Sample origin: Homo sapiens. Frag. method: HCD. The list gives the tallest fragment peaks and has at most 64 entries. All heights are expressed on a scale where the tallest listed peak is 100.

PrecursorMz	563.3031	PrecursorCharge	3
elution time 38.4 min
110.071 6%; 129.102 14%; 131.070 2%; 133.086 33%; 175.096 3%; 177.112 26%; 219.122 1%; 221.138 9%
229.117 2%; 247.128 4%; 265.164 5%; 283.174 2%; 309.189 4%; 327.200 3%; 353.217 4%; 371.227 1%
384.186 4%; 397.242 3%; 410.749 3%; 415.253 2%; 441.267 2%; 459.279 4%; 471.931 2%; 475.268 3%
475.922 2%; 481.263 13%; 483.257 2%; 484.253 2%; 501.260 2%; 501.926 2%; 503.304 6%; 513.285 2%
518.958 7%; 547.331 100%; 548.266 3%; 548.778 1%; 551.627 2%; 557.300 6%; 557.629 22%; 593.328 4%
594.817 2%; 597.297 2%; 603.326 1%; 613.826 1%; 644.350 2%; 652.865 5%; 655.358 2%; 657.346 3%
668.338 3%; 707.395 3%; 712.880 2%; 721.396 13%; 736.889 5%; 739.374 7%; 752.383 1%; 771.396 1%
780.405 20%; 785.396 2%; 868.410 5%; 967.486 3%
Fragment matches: 247.128 y2 +ID, 384.186 y3 +H, 483.257 y4 +V, 597.297 y5 +N, 668.338 y6 +A, 739.374 y7 +A, 868.410 y8 +E, 967.486 y9 +V, 484.253 y9(2+), 655.358 y12(2+) +TLK, 736.889 y13(2+) +Y, 780.405 y14(2+) +S, 593.328 b5, 410.749 b7(2+) +KV, 475.268 b8(2+) +E, 603.326 b11(2+) +AAN, 652.865 b12(2+) +V, 721.396 b13(2+) +H, 229.117 y2-H2O, 771.396 y14-H2O(2+), 594.817 b11-NH3(2+), 644.350 b12-NH3(2+), 712.880 b13-NH3(2+), 557.300 prec-H2O(3+), 557.629 prec-NH3(3+), 110.071 immonium H
Candidates:
  KSYTLKVEAANVHID (prob. 99%)
Mods: none | Molecular formula: C75H122N20O24 | Monoisotopic mass: 1686.8941 Da | Error: -3.9 ppm | Share of listed intensity explained: 32% | Cleavages seen: 12 of 14 | From protein: Cadherin-8 (CDH8, P55286) | Position in protein: 349-363 | Neutral mass: 1686.887 Da | Residues the ladder does not order: T4-L5, I14-D15